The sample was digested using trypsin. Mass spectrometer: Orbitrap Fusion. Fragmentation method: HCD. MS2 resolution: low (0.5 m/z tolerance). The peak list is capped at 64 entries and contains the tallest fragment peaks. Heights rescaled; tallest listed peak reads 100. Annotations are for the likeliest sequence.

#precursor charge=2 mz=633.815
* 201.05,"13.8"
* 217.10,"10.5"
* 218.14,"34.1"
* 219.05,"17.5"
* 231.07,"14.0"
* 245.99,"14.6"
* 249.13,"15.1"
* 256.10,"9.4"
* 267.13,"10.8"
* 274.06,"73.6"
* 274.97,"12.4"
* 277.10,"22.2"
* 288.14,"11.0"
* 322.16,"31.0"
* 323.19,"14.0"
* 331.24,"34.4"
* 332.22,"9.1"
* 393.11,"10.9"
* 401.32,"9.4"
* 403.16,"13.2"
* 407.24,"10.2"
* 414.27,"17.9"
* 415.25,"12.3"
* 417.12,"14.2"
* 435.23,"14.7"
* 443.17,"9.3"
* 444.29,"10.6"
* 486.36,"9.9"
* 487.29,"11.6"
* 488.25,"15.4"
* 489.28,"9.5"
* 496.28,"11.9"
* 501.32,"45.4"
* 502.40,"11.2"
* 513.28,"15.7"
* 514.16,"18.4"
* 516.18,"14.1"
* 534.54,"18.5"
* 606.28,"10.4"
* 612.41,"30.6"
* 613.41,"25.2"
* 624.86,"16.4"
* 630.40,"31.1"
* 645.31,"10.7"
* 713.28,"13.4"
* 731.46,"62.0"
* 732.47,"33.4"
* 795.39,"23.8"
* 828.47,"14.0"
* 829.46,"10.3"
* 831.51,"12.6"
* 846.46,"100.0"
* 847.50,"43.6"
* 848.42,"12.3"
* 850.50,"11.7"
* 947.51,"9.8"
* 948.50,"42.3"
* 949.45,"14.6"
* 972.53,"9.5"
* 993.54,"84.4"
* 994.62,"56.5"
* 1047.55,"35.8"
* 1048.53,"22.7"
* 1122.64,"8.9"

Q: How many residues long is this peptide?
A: Residues: 12.

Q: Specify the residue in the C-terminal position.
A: It is lysine (K).

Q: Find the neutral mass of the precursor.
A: The value is 1265.615 Da, the product of (m/z − 1.00728) and 2.

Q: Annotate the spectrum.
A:
  846.46 y8
  993.54 y9
  274.06 b3
  731.46 y7
  994.62 y9 isotope
  501.32 y5
  847.50 y8 isotope
  331.24 y3
  218.14 y2
  732.47 y7 isotope
  630.40 y6
  624.86 p-H2O 2+
  828.47 y8-H2O
  403.16 b4-H2O
  502.40 y5 isotope
  393.11 a4
  444.29 y4
  256.10 b3-H2O
  1122.64 y10

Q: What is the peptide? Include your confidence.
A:
* SGEFDTEGLLAK | confident

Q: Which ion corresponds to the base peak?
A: m/z 846.46 is identified as y8, representing the last 8 residues (DTEGLLAK), charge 1+.